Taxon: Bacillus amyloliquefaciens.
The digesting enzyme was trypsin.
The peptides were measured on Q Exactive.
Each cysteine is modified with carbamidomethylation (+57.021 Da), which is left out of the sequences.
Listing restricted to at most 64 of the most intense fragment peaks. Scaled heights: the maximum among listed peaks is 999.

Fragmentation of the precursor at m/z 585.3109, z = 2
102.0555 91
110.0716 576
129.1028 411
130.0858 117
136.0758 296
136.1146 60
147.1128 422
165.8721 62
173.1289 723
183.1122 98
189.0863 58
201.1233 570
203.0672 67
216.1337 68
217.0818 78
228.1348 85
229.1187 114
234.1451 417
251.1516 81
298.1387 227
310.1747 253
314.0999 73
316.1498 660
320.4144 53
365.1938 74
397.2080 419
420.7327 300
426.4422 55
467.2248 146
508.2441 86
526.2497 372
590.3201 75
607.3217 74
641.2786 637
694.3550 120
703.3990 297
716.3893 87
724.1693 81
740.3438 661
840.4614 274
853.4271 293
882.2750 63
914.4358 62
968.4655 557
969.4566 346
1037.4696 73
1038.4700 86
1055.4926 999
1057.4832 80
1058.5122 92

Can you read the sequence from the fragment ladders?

The uncharged mass of the precursor at m/z 585.3109 (2+) is 1168.607 Da.

y series (read from the C-terminus; start 19.018, water plus a proton):
y1 147.1128: +128.0950 = K
y2 234.1451: +87.0323 = S
y? 590.3201: +356.1750 = a stretch of undetermined residues
y? 703.3990: +113.0789 = L/I
y? 840.4614: +137.0624 = H
Subtracting the last y ion from MH+: 329.15 = a stretch of undetermined residues

b ladder as read from the N-terminus, with a proton (1.007) as the base:
b2 217.0818: +216.0745 = perhaps D + T, or E + S (order unknown)
b4 467.2248: +250.1430 = perhaps H + L/I (order unknown)
b6 694.3550: +227.1302 = perhaps A + R, or L/I + N, or Q + V (order unknown)

b 217.0818 plus y 840.4614 differs from the neutral mass plus two protons by 113.08 = L/I
b 694.3550 plus y 590.3201 differs from the neutral mass plus two protons by 114.05 = N
b 694.3550 plus y 234.1451 differs from the neutral mass plus two protons by 242.12 = perhaps E + L/I, or K + N (order unknown)

The steps fix <gap 216.0745>LHLN<gap 242.12>SK, where a mass stands for residues that they leave open. L is written for L/I.

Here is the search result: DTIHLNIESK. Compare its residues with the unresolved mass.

216.0745: DT, 216.075 by calculation
242.12: IE, 242.127 by calculation
Calculated mass 1168.609 Da; observed 1168.607 Da.

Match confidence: almost certain
Explained peaks:
mz,ion
102.0555,imm E
110.0716,imm H
129.1028,y1-H2O
130.0858,y1-NH3
147.1128,y1
189.0863,a2
216.1337,y2-H2O
217.0818,b2
234.1451,y2
365.1938,HLN internal
420.7327,y7^2+
467.2248,b4
590.3201,y5
694.3550,b6
703.3990,y6
840.4614,y7
Probably co-isolated: ISDLVDESYK (2+), giving b2 201.1233, y2 310.1747, b3 316.1498, y3 397.2080, y4 526.2497, y5 641.2786, y6 740.3438, y7 853.4271, y9 1055.4926